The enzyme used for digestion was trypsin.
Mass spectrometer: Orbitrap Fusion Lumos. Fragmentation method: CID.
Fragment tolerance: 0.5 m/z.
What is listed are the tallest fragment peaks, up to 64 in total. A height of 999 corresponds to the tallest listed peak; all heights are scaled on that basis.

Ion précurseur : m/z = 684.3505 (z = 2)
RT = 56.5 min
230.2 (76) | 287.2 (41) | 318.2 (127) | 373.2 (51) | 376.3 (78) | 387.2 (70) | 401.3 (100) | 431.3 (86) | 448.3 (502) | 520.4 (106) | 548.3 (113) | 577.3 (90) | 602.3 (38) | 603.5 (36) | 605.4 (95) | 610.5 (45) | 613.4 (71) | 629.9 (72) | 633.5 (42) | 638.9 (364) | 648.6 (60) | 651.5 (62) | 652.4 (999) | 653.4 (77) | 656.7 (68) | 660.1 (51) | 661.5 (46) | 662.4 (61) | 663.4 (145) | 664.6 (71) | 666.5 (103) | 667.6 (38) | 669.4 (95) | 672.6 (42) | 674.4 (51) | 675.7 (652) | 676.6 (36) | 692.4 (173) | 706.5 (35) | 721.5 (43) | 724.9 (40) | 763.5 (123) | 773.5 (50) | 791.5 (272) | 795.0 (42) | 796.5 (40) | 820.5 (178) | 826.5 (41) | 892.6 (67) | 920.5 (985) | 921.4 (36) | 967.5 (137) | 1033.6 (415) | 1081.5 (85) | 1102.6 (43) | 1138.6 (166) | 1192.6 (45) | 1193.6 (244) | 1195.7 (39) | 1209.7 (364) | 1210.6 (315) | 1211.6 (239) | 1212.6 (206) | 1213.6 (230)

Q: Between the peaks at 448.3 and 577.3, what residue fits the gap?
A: The separation is 129.0, consistent with glutamate (E) at residue mass 129.0.

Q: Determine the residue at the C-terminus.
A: Arginine (R).

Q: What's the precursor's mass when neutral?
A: Multiplying (m/z − 1.00728) by 2 gives a neutral mass of 1366.686 Da.

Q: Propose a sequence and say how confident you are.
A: (tmt)-GNFGSVELC(cam)R, confident, 99%

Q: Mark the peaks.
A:
mz,ion
287.2,b1
318.2,y2-NH3
373.2,a2
401.3,b2
431.3,y3-NH3
448.3,y3
520.4,a3
548.3,b3
577.3,y4
605.4,b4
674.4,b5-H2O
675.7,parent-H2O^2+
692.4,b5
763.5,y6
773.5,b6-H2O
791.5,b6
820.5,y7
892.6,a7
920.5,b7
921.4,b7 iso1
967.5,y8
1033.6,b8
1081.5,y9
1193.6,b9

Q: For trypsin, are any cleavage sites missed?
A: The peptide contains none.

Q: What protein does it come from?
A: Tyrosine-protein kinase JAK3 (JAK3, P52333), residues 831 to 840.